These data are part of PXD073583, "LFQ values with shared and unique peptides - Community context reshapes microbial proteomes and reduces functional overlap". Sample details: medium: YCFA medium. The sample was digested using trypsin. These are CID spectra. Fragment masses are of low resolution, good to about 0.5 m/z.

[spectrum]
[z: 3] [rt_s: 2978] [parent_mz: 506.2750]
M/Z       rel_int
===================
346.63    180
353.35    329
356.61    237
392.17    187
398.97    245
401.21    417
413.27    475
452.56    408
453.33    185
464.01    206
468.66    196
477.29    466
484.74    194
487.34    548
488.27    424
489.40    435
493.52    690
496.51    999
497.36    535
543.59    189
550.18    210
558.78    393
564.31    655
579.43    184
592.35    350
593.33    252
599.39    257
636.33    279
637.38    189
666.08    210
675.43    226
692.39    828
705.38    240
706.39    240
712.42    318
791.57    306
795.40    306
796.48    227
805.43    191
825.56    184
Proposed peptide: KDINQLLQYPER, probability 0.99
Modifications: none; Backbone bonds with an ion: 5 of 11; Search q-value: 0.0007; Residues the ladder does not order: K1-Q5, P10-R12
Annotation: y(3) 401.21; y(4) 564.31; y(5) 692.39; y(6) 805.43; b(5) 599.39; b(6) 712.42; b(6) 2+ 356.61; b(7) 825.56; b(7) 2+ 413.27; b(8) 2+ 477.29; b(9) 2+ 558.78